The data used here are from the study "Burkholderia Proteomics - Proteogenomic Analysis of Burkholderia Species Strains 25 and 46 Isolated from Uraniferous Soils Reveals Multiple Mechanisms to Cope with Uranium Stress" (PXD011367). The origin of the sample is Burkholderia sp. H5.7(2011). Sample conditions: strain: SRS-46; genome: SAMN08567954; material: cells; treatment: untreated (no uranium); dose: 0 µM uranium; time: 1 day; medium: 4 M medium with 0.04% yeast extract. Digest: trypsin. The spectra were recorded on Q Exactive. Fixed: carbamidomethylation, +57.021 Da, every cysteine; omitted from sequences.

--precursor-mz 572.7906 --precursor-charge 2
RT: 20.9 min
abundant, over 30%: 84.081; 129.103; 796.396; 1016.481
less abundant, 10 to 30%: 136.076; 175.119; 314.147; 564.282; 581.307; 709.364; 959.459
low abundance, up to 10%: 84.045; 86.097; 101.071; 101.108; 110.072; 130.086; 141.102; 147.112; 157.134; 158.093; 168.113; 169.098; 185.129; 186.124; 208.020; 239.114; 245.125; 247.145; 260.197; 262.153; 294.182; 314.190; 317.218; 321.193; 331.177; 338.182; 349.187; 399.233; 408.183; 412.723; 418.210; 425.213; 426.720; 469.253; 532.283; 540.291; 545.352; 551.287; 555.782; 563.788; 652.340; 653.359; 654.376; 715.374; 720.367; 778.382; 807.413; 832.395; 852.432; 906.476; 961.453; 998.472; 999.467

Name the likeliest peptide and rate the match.
KGYSGAGVYSR (confidence 99%)

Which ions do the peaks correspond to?
175.119 -> y_1 | 262.153 -> y_2 | 425.213 -> y_3 | 581.307 -> y_5 | 652.340 -> y_6 | 709.364 -> y_7 | 796.396 -> y_8 | 959.459 -> y_9 | 1016.481 -> y_10 | 186.124 -> b_2 | 349.187 -> b_3 | 564.282 -> b_6 | 720.367 -> b_8 | 158.093 -> y_1-NH3 | 245.125 -> y_2-NH3 | 778.382 -> y_8-H2O | 998.472 -> y_10-H2O | 168.113 -> b_2-H2O | 169.098 -> b_2-NH3 | 331.177 -> b_3-H2O | 418.210 -> b_4-H2O | 101.108 -> a_1 | 321.193 -> a_3 | 563.788 -> precursor-H2O++ | 84.081 -> imm K-NH3 | 136.076 -> imm Y

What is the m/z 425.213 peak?
Peak at m/z 425.213, assigned y_3: the last 3 residues (YSR), charge 1+.

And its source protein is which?
Exodeoxyribonuclease III (VL15_07980, A0A0J5X878, Burkholderia cepacia), residues 64 to 74 (not unique: other genes encoding it, 3).

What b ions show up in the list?
b2, b3, b6 and b8.

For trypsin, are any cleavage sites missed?
Count: 1. Location: after K1.